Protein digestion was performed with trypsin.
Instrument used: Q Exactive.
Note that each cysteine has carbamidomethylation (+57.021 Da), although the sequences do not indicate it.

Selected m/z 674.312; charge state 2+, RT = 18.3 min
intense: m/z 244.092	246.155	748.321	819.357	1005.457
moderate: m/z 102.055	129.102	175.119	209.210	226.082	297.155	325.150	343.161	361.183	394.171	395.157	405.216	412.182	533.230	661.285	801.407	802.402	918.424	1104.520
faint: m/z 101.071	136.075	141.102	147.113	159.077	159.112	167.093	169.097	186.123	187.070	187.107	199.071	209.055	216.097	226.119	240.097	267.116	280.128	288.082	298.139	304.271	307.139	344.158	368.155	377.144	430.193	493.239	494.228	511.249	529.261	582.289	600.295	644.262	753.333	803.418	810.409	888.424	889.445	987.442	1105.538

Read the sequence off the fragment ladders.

The precursor is at m/z 674.312, its charge is 2+, and its neutral mass is 1346.609 Da.

y-ion series, C-terminus onward, starting at 19.018 (water plus a proton):
y1 175.119: +156.101 = R
y2 246.155: +71.036 = A
y3 361.183: +115.028 = D
y5 533.230: +172.047 = a gap that may be D + G (this step gives no order)
y6 661.285: +128.055 = Q
y7 748.321: +87.036 = S
y8 819.357: +71.036 = A
y9 918.424: +99.067 = V
y10 1005.457: +87.033 = S
y11 1104.520: +99.063 = V
From the last y ion up to MH+: 243.10 = a gap that may be D + Q, or E + N, or G + W (this step gives no order)

b ladder as read from the N-terminus, with a proton (1.007) as the base:
b2 244.092: +243.085 = a gap that may be D + Q, or E + N, or G + W (this step gives no order)
b3 343.161: +99.069 = V
b4 430.193: +87.032 = S
b5 529.261: +99.068 = V
b6 600.295: +71.034 = A
b(n) 987.442: +387.147 = a stretch of undetermined residues
Mass difference, last b ion to MH+ minus H2O: 342.16 = a gap that may be R + W (this step gives no order)

The steps fix [243.085 Da]VSVASQ[172.047 Da]DAR, where a mass stands for residues that they leave open.

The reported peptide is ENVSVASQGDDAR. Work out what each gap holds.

243.085 = EN (calculated 243.086)
172.047 = GD (calculated 172.048)
The peptide's calculated mass is 1346.606 Da.

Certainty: confident
Assigned peaks: 101.071 imm. Q; 102.055 a(1); 159.077 internal AS; 159.112 internal VS-28; 169.097 internal VS-18; 175.119 y(1); 187.070 internal DA; 187.107 internal VS; 216.097 a(2); 226.082 b(2)-18; 244.092 b(2); 246.155 y(2); 288.082 internal GDD; 325.150 b(3)-18; 343.161 b(3); 344.158 y(3)-17; 361.183 y(3); 412.182 b(4)-18; 430.193 b(4); 494.228 y(10)-18^2; 511.249 b(5)-18; 529.261 b(5); 533.230 y(5); 582.289 b(6)-18; 600.295 b(6); 644.262 y(6)-17; 661.285 y(6); 748.321 y(7); 819.357 y(8); 918.424 y(9); 987.442 b(10); 1005.457 y(10); 1104.520 y(11)